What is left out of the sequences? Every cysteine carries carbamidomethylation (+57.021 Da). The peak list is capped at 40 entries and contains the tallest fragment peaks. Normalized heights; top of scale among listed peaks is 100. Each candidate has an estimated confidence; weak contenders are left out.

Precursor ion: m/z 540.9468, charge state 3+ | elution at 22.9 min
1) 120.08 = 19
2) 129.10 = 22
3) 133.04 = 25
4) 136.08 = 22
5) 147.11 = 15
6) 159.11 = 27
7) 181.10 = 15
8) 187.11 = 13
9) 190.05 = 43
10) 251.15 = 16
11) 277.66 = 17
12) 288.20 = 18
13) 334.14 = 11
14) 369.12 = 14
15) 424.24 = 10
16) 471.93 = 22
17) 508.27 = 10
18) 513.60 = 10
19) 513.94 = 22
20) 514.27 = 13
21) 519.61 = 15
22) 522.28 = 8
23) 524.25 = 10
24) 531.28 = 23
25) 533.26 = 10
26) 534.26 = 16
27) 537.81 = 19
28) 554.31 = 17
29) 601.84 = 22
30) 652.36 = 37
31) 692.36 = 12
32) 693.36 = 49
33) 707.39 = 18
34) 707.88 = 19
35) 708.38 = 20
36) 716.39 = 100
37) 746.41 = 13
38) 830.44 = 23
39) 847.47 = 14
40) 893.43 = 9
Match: [Acetyl]-M[Oxidation]QTQARPPVPQGPR - good
Calculated mass: 1619.8202 Da; Bonds covered: 6 of 13; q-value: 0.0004; Protein match: SWI/SNF chromatin-remodeling accessory subunit 1 (ham-3, Q09646); Taxon: Caenorhabditis elegans; Order not shown by the fragments: A5-R6, P7-V9, P10-R14
Assignments:
190.05	b1
277.66	y5²⁺
424.24	y8²⁺
519.61	p-CH4SO³⁺
534.26	b9²⁺
537.81	y10²⁺
554.31	y5
601.84	y11²⁺
652.36	y12²⁺
707.39	y13-H2O²⁺
707.88	y13-NH3²⁺
708.38	y13-NH3²⁺ iso1
716.39	y13²⁺
830.44	y8-NH3
847.47	y8

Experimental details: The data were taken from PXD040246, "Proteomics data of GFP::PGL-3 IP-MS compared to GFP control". The sample was obtained from Caenorhabditis elegans. Sample conditions: material: embryos; treatment: heat stress (26 °C); extract: GFP-Trap immunoprecipitation. Proteolysis was carried out with trypsin. Instrument and fragmentation method: Orbitrap Exploris 480, HCD.